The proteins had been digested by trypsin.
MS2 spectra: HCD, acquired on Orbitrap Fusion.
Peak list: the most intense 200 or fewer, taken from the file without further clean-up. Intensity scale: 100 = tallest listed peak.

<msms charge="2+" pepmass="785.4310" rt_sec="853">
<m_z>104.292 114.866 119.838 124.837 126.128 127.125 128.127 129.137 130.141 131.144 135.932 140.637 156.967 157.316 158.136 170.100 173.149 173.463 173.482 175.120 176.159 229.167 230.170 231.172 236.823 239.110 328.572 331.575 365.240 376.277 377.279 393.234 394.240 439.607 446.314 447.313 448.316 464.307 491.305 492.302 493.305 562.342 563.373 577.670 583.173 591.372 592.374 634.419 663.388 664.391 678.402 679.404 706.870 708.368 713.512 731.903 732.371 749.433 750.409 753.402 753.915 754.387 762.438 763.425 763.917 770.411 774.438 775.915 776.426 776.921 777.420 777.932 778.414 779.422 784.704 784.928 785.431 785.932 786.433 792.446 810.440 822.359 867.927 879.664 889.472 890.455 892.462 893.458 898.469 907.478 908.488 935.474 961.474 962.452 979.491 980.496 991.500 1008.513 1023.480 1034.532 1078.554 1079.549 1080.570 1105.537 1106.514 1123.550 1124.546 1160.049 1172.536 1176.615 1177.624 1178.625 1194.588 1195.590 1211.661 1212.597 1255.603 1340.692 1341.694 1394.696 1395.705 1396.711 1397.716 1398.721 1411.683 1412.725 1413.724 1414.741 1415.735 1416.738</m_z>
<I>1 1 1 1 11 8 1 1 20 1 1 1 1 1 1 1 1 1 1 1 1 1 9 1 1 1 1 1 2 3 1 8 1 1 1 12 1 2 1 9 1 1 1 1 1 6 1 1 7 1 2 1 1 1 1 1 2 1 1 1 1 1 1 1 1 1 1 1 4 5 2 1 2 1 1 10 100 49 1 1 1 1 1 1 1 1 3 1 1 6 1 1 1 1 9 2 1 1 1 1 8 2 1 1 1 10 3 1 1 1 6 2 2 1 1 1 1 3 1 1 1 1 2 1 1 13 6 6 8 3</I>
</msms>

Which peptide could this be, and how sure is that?
[TMT6plex]-YVVSNDTDAK[TMT6plex] - 99%

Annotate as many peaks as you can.
y1: 376.277
y2: 447.313
y3: 562.342
y4: 663.388
y5: 778.414
y6: 892.462
y7: 979.491
y8: 1078.554
y9: 1177.624
b1: 393.234
b2: 492.302
b3: 591.372
b4: 678.402
b5: 792.446
b6: 907.478
b7: 1008.513
b8: 1123.550
b9: 1194.588
y7-H2O: 961.474
b5-H2O: 774.438
b6-H2O: 889.472
b6-NH3: 890.455
b7-NH3: 991.500
b8-H2O: 1105.537
b8-NH3: 1106.514
a1: 365.240
a2: 464.307
a3: 563.373
precursor-H2O++: 776.426
precursor-NH3++: 776.921
precursor++: 785.431
intact tag: 230.170
reporter: 126.128
reporter: 127.125
reporter: 128.127
reporter: 129.137
reporter: 130.141
reporter: 131.144
intact tag M+1: 231.172
y1 M+1: 377.279
b1 M+1: 394.240
y2 M+1: 448.316
b2 M+1: 493.305
b3 M+1: 592.374
y4 M+1: 664.391
b4 M+1: 679.404
precursor-NH3++ M+1: 777.420
y5 M+1: 779.422
precursor++ M+1: 785.932
precursor++ M+2: 786.433
y6 M+1: 893.458
b6 M+1: 908.488
y7 M+1: 980.496
y8 M+1: 1079.549
b8 M+1: 1124.546
y9 M+1: 1178.625
b9 M+1: 1195.590